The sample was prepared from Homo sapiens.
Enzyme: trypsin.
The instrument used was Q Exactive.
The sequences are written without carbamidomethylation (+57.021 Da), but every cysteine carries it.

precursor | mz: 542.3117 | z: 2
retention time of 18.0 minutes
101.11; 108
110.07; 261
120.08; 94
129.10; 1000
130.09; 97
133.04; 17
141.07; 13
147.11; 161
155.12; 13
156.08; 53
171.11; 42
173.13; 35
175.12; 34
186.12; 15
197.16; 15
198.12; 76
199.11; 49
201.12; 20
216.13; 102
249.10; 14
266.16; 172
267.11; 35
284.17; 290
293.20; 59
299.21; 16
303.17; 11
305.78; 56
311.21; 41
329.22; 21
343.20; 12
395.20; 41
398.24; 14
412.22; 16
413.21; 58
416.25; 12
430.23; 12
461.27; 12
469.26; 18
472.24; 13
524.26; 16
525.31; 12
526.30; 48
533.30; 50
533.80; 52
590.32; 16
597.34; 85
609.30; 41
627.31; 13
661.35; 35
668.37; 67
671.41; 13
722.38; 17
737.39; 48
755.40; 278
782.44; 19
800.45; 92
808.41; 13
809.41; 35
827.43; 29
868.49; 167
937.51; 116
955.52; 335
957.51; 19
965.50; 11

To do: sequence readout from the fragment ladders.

Charge 2+ and m/z 542.3117 put the neutral mass of the precursor at 1082.609 Da.

y fragments, read from the C-terminus, starting with one water and one proton (19.018):
y1 147.11: +128.09 = K
y2 284.17: +137.06 = H
y3 413.21: +129.04 = E
y4 526.30: +113.09 = L/I
y5 597.34: +71.04 = A
y6 668.37: +71.03 = A
y7 755.40: +87.03 = S
y8 868.49: +113.09 = L/I
y9 955.52: +87.03 = S
Between the last y ion and the whole peptide (MH+): 128.10 = K

Series: b; read from: N-terminus; start: a proton (1.007):
b2 216.13: +215.12 = possibly K + S
b3 329.22: +113.09 = L/I
b4 416.25: +87.03 = S
b? 671.41: +255.16 = possibly R + V
b? 800.45: +129.04 = E
b? 937.51: +137.06 = H
The gap from the last b ion to the whole peptide (MH+, less water) is 128.10, which corresponds to K

KSISAALEHK is the matched peptide, and its calculated mass is 1082.608 Da. The mass differences alone cannot distinguish L from I.

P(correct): 0.99
Matched peaks:
y1-18 129.10
y9 955.52
y2 284.17
y7 755.40
immonium H 110.07
y2-18 266.16
y8 868.49
y1 147.11
b9 937.51
a1 101.11
b2 216.13
y1-17 130.09
b8 800.45
y5 597.34
b2-18 198.12
y6 668.37
y3 413.21
prec-17(2+) 533.80
prec-18(2+) 533.30
b2-17 199.11
y7-18 737.39
y4 526.30
y3-18 395.20
b3-18 311.21
SI-28 internal 173.13
EH internal 267.11
b3 329.22
SI internal 201.12
b8-18 782.44
b9(2+) 469.26
EH-18 internal 249.10
b4-18 398.24
b7 671.41
b4 416.25
ISAA internal 343.20